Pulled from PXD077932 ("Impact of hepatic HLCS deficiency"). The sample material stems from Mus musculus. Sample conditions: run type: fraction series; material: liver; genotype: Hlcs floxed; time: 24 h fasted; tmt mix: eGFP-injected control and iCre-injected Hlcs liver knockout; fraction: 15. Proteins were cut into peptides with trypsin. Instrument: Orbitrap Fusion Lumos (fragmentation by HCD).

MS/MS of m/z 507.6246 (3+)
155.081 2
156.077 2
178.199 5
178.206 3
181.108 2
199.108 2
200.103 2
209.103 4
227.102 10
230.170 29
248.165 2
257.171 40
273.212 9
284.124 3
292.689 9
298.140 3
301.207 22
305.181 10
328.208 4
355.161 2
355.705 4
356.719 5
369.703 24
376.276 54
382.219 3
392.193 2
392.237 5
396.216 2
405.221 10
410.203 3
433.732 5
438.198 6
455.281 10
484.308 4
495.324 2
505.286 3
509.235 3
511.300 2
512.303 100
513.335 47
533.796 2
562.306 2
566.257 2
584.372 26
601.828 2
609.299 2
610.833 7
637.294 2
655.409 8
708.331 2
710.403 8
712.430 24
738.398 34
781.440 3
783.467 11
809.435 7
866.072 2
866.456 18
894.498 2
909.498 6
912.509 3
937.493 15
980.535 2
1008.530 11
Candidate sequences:
#1 [TMT6plex]-APGGPEAGAAHK[TMT6plex]	near certain, 99%
Calculated mass: 1519.8513 Da
Cleavages seen: 11 of 11
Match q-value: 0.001
Measured neutral mass: 1519.852 Da
Peak annotations:
376.276,y1
513.335,y2
257.171,y2²⁺
584.372,y3
292.689,y3²⁺
655.409,y4
328.208,y4²⁺
712.430,y5
356.719,y5²⁺
783.467,y6
392.237,y6²⁺
912.509,y7
505.286,y8²⁺
533.796,y9²⁺
562.306,y10²⁺
610.833,y11²⁺
301.207,b1
455.281,b3
512.303,b4
738.398,b6
809.435,b7
866.456,b8
937.493,b9
1008.530,b10
495.324,y2-H2O
894.498,y7-H2O
601.828,y11-H2O²⁺
273.212,a1
484.308,a4
710.403,a6
781.440,a7
909.498,a9
980.535,a10
155.081,int. PG
181.108,int. AH-CO
199.108,int. PE-CO
200.103,int. AGA
209.103,int. AH
227.102,int. PE
284.124,int. GPE
298.140,int. PEA
355.161,int. GPEA
438.198,int. PGGPE
509.235,int. PGGPEA
230.170,cleaved tag